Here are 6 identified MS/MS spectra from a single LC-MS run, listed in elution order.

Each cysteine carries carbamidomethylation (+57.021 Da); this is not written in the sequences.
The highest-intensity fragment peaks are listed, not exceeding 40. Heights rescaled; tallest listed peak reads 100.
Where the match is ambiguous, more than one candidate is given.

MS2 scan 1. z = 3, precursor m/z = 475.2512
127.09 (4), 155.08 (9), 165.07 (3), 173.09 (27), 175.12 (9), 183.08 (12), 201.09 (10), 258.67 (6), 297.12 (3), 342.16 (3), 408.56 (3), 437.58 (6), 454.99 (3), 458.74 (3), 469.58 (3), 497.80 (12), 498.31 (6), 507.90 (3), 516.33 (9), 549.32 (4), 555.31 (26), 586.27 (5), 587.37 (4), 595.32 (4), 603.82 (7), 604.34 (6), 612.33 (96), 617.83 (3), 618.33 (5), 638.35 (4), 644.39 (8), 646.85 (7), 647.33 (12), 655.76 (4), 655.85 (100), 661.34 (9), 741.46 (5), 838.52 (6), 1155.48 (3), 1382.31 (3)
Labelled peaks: 175.12: y1 +R, 516.33: y5, 258.67: y5++, 644.39: y7 +GA, 497.80: y10++ +RPP, 555.31: y11++ +D, 612.33: y12++ +N, 655.85: y13++ +S, 201.09: b2 +(+42.01)-AS, 342.16: b6++, 603.82: y12-NH3++, 646.85: y13-H2O++, 647.33: y13-NH3++, 183.08: b2-H2O, 297.12: b3-H2O, 173.09: a2, 469.58: precursor-NH3+++, 127.09: int(PG-CO), 155.08: int(PG)
Call: (+42.01)-ASNDRPPGAGGVKR [confident]
Molecular formula: C58H98N22O20
Measured neutral mass: 1422.732 Da
Order taken from the database: R5-P6, G8-A9, G10-K13

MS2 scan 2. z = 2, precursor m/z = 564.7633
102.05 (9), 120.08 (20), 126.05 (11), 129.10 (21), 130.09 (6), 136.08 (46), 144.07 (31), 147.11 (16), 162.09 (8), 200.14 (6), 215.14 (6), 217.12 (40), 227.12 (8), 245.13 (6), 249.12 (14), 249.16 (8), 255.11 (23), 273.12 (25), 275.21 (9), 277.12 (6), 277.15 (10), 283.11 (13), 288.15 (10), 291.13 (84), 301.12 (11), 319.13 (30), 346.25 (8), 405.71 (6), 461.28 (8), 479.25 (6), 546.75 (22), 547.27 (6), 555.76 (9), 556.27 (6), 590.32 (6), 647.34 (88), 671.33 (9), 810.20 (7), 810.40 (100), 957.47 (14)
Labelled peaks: 147.11: y1 +K, 275.21: y2 +K, 346.25: y3 +A, 461.28: y4 +D, 590.32: y5 +E, 647.34: y6 +G, 810.40: y7 +Y, 405.71: y7++, 957.47: y8 +F, 479.25: y8++, 319.13: b2 +(+42.01)-EF, 129.10: y1-H2O, 130.09: y1-NH3, 301.12: b2-H2O, 144.07: a1, 291.13: a2, 555.76: precursor-H2O++, 200.14: int(AK), 102.05: imm(E), 120.08: imm(F), 136.08: imm(Y)
Call: (+42.01)-EFYGEDAKK [confident]
Molecular formula: C51H73N11O18
Measured neutral mass: 1127.512 Da
Order taken from the database: none

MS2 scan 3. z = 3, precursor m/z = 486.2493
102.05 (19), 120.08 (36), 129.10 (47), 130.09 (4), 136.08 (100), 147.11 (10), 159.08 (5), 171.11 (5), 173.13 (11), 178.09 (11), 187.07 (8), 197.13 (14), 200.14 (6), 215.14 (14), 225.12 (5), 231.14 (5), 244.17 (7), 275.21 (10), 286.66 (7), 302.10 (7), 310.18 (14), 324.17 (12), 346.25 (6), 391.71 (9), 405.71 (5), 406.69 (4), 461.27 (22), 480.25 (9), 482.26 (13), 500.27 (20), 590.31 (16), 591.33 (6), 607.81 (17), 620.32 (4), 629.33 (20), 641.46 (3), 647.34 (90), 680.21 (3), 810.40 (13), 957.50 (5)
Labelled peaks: 147.11: y1 +K, 275.21: y2 +K, 346.25: y3 +A, 461.27: y4 +D, 231.14: y4++, 590.31: y5 +E, 607.81: y10++, 500.27: b4, 647.34: b5 +F, 324.17: b5++, 810.40: b6 +Y, 405.71: b6++, 129.10: y1-H2O, 130.09: y1-NH3, 286.66: y5-H2O++, 225.12: b2-H2O, 482.26: b4-H2O, 629.33: b5-H2O, 102.05: a1, 215.14: a2, 480.25: precursor-H2O+++, 159.08: int(GE-CO), 187.07: int(GE), 200.14: int(AK), 302.10: int(GED), 120.08: imm(F), 136.08: imm(Y)
Call: (+42.01)-SLKEFYGEDAKK [confident]
Molecular formula: C66H101N15O22
Measured neutral mass: 1455.726 Da
Order taken from the database: S1-L2, K3-E4

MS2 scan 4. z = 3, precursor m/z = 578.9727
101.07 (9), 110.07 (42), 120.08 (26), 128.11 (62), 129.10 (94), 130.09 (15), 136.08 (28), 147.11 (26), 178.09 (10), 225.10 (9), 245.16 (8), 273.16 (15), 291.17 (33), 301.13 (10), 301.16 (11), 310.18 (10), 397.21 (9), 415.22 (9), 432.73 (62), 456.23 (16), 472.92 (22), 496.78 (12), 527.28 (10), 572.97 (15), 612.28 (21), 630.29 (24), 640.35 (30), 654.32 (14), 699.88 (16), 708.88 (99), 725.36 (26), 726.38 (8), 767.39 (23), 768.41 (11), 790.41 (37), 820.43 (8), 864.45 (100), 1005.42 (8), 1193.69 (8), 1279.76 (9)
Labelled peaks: 147.11: y1 +K, 310.18: y2 +Y, 397.21: y3 +S, 654.32: y5 +EQ, 767.39: y6 +L, 864.45: y7 +P, 432.73: y7++, 496.78: y8++ +K, 640.35: y11++ +SSI, 708.88: y12++ +H, 472.92: y12+++, 790.41: y13++ +Y, 456.23: b3 +(+42.01)-IYH, 630.29: b5 +SS, 129.10: y1-H2O, 130.09: y1-NH3, 699.88: y12-H2O++, 301.16: b2-H2O, 612.28: b5-H2O, 725.36: b6-H2O, 128.11: a1, 291.17: a2, 572.97: precursor-H2O+++, 225.10: int(HS), 301.13: int(YH), 101.07: imm(Q), 110.07: imm(H), 136.08: imm(Y)
Call: (+42.01)-IYHSSIKPLEQSYK [confident]
Molecular formula: C80H123N19O24
Measured neutral mass: 1733.896 Da
Order taken from the database: E10-Q11

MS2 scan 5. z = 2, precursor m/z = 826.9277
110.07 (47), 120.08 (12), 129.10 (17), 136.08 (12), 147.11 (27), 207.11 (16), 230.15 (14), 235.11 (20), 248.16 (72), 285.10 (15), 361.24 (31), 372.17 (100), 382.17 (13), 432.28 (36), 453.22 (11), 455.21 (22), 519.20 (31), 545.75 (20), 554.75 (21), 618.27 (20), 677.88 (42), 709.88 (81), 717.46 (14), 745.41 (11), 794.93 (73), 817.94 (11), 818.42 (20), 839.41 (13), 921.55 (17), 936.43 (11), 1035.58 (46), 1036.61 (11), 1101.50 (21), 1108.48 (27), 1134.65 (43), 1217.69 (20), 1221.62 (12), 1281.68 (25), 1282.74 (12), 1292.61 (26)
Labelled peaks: 147.11: y1 +K, 248.16: y2 +T, 361.24: y3 +L, 432.28: y4 +A, 717.46: y7 +TAL, 1035.58: y10 +NGF, 1134.65: y11 +V, 1281.68: y12 +M(+15.99), 709.88: y13++ +H, 235.11: b2 +YA, 372.17: b3 +H, 519.20: b4 +M(+15.99), 618.27: b5 +V, 1108.48: b10, 554.75: b10++, 1292.61: b12 +LA, 129.10: y1-H2O, 230.15: y2-H2O, 1217.69: y12-CH4SO, 677.88: y13-CH4SO++, 455.21: b4-CH4SO, 545.75: b10-H2O++, 207.11: a2, 794.93: precursor-CH4SO++, 818.42: precursor-NH3++, 285.10: int(HM(+15.99)), 110.07: imm(H), 120.08: imm(F), 136.08: imm(Y)
Call: YAHM(+15.99)VNGFTALALTK [confident]
Molecular formula: C75H117N19O21S
Measured neutral mass: 1651.841 Da
Order taken from the database: Y1-A2, N6-F8, T9-A10

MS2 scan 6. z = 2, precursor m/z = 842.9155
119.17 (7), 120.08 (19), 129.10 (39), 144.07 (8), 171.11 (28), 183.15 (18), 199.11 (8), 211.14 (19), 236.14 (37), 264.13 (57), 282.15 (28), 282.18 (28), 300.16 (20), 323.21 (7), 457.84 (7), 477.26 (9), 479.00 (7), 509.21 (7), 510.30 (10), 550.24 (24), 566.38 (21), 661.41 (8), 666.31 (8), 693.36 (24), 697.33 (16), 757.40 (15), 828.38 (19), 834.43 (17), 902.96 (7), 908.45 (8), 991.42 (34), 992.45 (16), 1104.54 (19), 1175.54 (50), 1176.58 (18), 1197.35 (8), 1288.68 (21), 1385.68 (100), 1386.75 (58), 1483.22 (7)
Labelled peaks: 550.24: y5, 991.42: y8 +YMF, 1175.54: y10 +AL, 1385.68: y12 +PL, 693.36: y12++, 757.40: y13++ +K, 300.16: b2 +(+42.01)-EK, 510.30: b4 +PL, 129.10: y1-H2O, 282.15: b2-H2O, 144.07: a1, 282.18: int(PLA), 120.08: imm(F)
Call: (+42.01)-EKPLALYMFSSNDK [probable]
Molecular formula: C76H117N17O24S
Measured neutral mass: 1683.816 Da
Order taken from the database: P3-L4, A5-L6, Y7-F9, S10-K14

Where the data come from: This sample is of Homo sapiens origin. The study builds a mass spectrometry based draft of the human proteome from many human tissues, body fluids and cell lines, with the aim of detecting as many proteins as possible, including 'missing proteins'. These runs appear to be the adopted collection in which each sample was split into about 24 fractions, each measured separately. Digestion: trypsin. The method of fragmentation was HCD.